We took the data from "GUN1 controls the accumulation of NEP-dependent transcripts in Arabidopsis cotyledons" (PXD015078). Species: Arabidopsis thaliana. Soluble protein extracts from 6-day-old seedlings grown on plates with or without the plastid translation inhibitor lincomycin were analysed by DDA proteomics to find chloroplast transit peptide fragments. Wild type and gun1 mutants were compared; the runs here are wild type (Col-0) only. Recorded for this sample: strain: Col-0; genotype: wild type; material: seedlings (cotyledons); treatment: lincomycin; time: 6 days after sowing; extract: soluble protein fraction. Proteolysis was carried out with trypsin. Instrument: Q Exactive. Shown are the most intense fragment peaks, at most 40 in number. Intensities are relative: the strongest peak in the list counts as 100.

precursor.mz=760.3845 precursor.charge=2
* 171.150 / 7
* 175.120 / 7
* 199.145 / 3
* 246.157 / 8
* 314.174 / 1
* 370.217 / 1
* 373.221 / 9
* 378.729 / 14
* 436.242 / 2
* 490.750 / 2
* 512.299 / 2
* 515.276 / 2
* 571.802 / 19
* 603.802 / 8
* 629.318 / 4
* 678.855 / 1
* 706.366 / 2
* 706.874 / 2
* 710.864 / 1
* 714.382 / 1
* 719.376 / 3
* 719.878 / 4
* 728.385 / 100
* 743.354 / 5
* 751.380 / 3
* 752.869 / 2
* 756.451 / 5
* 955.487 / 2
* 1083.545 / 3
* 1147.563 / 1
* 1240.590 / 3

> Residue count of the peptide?
It has 13 residues.

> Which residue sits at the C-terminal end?
Residue: arginine (R).

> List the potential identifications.
1. VVDSM(+15.99)TDNLRPTR | secure

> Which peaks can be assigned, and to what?
- a(2), 171.150
- y(1), 175.120
- b(2), 199.145
- b(3), 314.174
- y(6)-17^2, 370.217
- y(3), 373.221
- y(6)^2, 378.729
- y(7)^2, 436.242
- y(4)-17, 512.299
- y(10)-64^2, 571.802
- y(10)^2, 603.802
- p-64^2, 728.385
- p-18^2, 751.380
- y(6), 756.451
- b(10)-64, 1083.545

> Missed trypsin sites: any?
It has none.

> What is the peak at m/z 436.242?
The signal at m/z 436.242 is annotated y(7)^2: the last 7 residues (DNLRPTR), charge 2+.

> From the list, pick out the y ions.
y1, y3, y6, y7 and y10.